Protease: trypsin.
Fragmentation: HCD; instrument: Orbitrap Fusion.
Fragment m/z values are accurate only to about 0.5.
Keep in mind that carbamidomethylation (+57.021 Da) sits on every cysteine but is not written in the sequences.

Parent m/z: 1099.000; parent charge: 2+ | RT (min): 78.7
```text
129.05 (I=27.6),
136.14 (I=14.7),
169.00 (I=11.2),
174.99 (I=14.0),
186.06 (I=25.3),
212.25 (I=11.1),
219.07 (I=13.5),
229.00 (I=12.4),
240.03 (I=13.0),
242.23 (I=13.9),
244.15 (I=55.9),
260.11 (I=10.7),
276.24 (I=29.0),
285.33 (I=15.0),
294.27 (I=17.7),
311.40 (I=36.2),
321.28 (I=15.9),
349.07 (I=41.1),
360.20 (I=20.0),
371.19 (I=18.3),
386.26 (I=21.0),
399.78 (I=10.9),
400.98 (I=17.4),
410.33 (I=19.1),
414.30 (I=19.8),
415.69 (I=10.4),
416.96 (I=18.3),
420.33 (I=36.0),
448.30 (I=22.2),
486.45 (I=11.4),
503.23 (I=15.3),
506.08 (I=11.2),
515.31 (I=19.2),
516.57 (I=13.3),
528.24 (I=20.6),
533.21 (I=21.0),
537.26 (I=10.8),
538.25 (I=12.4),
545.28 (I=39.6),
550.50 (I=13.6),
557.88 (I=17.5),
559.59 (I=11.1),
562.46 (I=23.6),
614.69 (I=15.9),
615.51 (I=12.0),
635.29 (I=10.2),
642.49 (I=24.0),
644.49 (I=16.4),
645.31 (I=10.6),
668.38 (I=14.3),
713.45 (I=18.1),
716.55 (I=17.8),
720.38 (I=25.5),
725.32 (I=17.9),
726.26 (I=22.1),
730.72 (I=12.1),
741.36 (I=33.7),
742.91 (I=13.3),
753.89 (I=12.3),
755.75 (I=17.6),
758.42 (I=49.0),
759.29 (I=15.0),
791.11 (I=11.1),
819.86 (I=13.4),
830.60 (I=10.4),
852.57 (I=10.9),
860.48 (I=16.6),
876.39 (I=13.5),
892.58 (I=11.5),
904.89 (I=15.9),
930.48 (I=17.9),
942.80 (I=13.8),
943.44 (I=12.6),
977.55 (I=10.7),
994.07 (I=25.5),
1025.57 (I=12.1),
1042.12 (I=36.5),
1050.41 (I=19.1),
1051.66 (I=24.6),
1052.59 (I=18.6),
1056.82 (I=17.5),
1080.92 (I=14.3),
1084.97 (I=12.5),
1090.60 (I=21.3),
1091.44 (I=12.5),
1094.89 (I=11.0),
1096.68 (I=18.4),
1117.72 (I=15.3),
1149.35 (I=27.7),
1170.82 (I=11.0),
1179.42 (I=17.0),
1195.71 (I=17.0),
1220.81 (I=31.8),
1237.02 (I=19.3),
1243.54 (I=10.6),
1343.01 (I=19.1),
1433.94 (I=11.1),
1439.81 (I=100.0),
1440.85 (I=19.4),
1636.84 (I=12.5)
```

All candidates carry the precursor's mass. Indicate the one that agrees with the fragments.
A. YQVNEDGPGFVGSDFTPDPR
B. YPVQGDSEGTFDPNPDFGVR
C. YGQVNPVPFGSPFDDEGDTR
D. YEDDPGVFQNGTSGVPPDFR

Option C. Number of matched b and y ions: 4 for A, 5 for B, 12 for C and 4 for D.

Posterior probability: 0.99
Assignments:
mz,ion
276.24,y(2)+
1051.66,y(9)+
1195.71,y(11)+
1439.81,y(13)+
720.38,y(13)++
349.07,b(3)+
562.46,b(5)+
758.42,b(7)+
1243.54,b(12)+
545.28,b(5)-NH3+
642.49,b(6)-NH3+
741.36,b(7)-NH3+
321.28,a(3)+
420.33,a(4)+
448.30,y(4)+ or b(4)+
759.29,b(7)+ isotope
1052.59,y(9)+ isotope
1440.85,y(13)+ isotope